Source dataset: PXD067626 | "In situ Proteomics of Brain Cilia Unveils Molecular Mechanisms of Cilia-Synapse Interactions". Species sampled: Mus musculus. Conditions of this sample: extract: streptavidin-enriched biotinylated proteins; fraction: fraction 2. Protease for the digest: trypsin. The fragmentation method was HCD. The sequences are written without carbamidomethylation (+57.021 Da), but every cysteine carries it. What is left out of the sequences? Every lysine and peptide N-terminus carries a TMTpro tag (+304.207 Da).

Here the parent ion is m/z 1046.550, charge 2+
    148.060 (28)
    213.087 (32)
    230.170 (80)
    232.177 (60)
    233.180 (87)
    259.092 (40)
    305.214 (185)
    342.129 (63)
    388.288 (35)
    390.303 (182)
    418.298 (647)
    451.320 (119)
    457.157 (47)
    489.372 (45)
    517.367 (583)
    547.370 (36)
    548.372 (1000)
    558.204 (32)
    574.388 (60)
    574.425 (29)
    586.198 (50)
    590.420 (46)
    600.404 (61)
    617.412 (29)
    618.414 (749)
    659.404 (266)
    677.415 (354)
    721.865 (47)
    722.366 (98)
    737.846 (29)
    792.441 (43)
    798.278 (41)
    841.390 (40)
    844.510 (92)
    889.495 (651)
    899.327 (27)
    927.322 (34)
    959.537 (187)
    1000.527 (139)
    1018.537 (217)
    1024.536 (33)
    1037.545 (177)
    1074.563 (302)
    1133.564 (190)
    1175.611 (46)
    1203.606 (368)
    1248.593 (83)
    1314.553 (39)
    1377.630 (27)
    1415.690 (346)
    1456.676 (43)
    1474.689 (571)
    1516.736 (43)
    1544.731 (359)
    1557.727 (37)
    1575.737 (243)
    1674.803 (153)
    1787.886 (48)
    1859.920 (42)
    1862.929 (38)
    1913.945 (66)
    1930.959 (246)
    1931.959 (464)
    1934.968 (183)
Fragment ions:
y1 +K	451.320
y2 +P	548.372
y3 +E	677.415
y4 +D	792.441
y5 +P	889.495
y6 +E	1018.537
y7 +D	1133.564
y8 +D	1248.593
y9 +E	1377.630
y10 +P	1474.689
y10^2	737.846
y11 +T	1575.737
y12 +V	1674.803
b1 +L	418.298
b2 +V	517.367
b3 +T	618.414
b5 +PE	844.510
b6 +D	959.537
b7 +D	1074.563
b8 +E	1203.606
b10 +PD	1415.690
b11 +E	1544.731
y3-H2O	659.404
y6-H2O	1000.527
y10-H2O	1456.676
y11-H2O	1557.727
b3-H2O	600.404
a1	390.303
a2	489.372
a3	590.420
a8	1175.611
a11	1516.736
parent-H2O^2	1037.545
int PD	213.087
int PED	342.129
int PEDD	457.157
int PEDDE	586.198
cleaved tag	305.214
First choice: LVTPEDDEPDEPK
Chance of being right: 0.99
Other candidates: n/a
Formula: C79[13C]14H148N16[15N]4O33; Theoretical neutral mass: 2091.0869 Da; Matched intensity: 82%; Backbone bonds with an ion: 12 of 12; Protein: Protein VAC14 homolog (Vac14, Q80WQ2)